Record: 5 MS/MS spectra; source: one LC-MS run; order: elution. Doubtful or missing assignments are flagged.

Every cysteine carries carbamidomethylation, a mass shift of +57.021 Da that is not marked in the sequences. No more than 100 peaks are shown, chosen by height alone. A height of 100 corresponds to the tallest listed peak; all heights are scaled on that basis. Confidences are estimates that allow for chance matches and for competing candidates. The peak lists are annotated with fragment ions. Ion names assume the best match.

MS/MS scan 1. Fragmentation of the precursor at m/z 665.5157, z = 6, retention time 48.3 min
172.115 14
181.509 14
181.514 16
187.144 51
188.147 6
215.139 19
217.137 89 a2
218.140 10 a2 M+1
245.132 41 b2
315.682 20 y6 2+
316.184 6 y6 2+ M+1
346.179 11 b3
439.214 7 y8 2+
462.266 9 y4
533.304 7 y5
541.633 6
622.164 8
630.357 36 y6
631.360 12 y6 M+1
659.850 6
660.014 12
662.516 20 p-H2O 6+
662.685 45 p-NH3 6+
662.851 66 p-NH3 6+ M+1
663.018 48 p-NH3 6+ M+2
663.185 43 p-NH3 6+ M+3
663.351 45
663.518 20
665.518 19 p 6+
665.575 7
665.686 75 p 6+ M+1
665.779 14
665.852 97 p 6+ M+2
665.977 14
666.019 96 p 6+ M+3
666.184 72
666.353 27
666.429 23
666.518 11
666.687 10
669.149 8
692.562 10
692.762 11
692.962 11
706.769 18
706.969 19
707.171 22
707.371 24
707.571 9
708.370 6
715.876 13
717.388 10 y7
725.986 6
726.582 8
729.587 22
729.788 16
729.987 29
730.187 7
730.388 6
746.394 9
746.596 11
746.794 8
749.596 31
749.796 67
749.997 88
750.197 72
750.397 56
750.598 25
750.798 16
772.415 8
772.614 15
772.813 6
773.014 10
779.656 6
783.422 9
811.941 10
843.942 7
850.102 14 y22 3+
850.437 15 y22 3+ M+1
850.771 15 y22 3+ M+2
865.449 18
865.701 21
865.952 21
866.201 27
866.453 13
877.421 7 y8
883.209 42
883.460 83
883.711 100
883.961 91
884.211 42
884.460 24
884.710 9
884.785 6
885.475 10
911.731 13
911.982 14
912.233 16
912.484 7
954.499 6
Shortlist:
  MLTLASNERIPLTPSMRLLLEINHMVHCSPATVSR (confidence 0.90)
Modifications: only the fixed ones; Precursor mass error: -4.3 ppm; Residues the ladder does not order: M1-L2, L4-T13, P14-H27, T32-R35

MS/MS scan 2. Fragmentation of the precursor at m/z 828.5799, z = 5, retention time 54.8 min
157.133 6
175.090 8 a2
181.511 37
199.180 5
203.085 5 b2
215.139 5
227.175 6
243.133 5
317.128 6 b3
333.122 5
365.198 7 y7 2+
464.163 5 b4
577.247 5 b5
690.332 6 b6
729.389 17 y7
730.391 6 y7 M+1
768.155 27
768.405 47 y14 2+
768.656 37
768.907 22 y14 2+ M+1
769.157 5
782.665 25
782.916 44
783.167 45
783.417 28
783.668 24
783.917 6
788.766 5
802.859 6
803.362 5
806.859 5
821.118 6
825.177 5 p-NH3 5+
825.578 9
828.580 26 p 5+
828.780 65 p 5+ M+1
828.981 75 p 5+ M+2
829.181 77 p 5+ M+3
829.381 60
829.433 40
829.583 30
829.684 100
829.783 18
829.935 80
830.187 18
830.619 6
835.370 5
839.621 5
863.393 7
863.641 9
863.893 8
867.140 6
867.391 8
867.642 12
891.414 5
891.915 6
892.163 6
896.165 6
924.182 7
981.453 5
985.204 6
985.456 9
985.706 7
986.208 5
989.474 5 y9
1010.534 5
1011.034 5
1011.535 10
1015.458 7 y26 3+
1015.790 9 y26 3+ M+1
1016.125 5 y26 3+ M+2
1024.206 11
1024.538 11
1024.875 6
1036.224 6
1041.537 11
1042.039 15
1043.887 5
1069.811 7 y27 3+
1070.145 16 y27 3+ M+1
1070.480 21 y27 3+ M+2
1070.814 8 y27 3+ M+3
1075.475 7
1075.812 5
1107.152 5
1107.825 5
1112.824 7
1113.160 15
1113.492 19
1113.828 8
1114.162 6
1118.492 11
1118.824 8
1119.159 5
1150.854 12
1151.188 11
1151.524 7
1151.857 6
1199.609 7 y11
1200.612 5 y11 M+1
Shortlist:
  AMNM(ox)LLLEYDEDEEHFVSEYEKAHPLEMPSALADR (confidence 0.55)
  AM(ox)NMLLLEYDEDEEHFVSEYEKAHPLEMPSALADR (confidence 0.30)
These differ only in where the modification sits.
Protein: Uncharacterized protein (CHLRE_01g032150v5, A0A2K3E6T1)

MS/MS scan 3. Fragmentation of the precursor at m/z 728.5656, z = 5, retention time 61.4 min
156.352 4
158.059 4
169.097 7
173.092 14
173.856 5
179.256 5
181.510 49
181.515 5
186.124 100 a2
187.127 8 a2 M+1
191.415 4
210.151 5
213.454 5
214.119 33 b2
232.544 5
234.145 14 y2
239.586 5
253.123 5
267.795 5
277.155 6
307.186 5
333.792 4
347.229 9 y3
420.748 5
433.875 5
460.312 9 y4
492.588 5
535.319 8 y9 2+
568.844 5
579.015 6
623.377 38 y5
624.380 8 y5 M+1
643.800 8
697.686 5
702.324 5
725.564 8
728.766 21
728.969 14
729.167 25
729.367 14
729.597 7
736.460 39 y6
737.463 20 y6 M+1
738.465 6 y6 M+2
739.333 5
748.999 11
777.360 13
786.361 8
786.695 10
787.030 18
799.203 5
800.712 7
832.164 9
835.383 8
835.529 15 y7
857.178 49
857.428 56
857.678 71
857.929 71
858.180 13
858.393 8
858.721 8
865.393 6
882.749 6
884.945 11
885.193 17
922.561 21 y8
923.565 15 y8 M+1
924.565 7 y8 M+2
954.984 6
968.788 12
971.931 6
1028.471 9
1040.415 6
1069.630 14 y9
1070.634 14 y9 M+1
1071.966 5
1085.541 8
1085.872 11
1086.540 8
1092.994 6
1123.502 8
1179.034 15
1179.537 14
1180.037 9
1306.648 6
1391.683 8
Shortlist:
  NVTAEGDDERNDFEETHKIQAGIFSVLYILSK (confidence 0.90)
Modifications: none; Precursor mass error: +0.4 ppm; Protein: PAS domain-containing protein (CHLRE_10g429750v5, A0A2K3D9S2); Residues the ladder does not order: N1-V2, T3-I23, S31-K32

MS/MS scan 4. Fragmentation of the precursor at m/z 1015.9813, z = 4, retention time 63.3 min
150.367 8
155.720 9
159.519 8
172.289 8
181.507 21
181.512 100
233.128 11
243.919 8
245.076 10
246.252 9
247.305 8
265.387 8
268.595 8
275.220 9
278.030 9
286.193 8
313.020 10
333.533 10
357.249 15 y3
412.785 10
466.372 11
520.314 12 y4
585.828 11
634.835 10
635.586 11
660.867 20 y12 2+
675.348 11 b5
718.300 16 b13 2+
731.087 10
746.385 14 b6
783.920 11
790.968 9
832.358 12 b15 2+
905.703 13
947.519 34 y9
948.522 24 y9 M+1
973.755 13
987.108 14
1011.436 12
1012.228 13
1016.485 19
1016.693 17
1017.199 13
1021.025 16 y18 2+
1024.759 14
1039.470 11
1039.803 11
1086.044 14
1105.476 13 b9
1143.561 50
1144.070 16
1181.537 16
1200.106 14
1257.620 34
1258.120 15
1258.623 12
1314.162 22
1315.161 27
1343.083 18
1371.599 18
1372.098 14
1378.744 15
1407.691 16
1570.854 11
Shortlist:
  RIFEEADEDGSGELDIDEFCDKLGPYLGDVVGYPLK (confidence 0.90)
Modifications: only the fixed ones; Precursor mass error: +0.6 ppm; Protein: EF-hand domain-containing protein (CHLRE_13g562800v5, A0A2K3CZ36); Residues the ladder does not order: R1-E5, D7-D9, G10-E13, L14-D15, I16-E18, F19-G24, P25-L27, G28-G32, P34-K36

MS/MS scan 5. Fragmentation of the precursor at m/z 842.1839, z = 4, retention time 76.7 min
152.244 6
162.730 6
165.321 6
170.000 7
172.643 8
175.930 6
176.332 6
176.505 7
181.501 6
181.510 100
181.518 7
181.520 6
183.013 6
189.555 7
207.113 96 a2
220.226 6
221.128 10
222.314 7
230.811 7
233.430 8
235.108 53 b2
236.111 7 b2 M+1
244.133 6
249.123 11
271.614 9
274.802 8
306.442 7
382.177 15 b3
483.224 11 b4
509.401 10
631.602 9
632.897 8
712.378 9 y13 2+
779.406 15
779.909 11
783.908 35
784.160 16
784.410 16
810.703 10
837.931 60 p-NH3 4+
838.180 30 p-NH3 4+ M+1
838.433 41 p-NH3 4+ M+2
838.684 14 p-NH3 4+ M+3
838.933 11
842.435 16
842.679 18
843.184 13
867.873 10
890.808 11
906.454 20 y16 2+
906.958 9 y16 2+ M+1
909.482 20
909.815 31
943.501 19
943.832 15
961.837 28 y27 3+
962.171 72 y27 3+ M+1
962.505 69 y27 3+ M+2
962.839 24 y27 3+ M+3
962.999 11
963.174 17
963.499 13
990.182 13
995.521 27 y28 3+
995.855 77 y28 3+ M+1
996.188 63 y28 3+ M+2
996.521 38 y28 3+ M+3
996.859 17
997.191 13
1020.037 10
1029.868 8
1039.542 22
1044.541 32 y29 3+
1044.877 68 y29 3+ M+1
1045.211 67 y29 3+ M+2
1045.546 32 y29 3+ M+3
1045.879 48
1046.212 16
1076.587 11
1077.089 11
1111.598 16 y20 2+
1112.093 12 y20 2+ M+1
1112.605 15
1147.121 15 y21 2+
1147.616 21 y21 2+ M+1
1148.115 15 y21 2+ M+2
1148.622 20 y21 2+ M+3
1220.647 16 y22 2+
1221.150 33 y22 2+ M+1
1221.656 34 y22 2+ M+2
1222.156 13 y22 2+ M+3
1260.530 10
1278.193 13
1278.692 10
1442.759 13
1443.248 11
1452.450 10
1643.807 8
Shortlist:
  AYFTGTGDLFAALLLAWMHHHPGDLALAVEK (confidence 0.90)
Modifications: none; Precursor mass error: -0.1 ppm; Protein: pyridoxal kinase (CHLRE_03g173800v5, A0A2K3DX85); Residues the ladder does not order: A1-Y2, G5-L9, A12-L15, A16-M18, H19-K31

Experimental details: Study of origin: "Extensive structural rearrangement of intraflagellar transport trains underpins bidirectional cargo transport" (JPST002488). Material from Chlamydomonas reinhardtii was analysed. Sample details: strain: CC-4422 (dhc1b-3, mt+); genotype: dhc1b-3 temperature-sensitive dynein-2 heavy chain mutant; material: cilia; treatment: 34 °C for 10 hours, in situ DSSO cross-linking; medium: Tris-acetate-phosphate (TAP); extract: DSSO cross-linked peptides, size exclusion chromatography fraction; fraction: SEC A4. Enzymatic digestion was performed using trypsin. Instrument = Orbitrap Eclipse.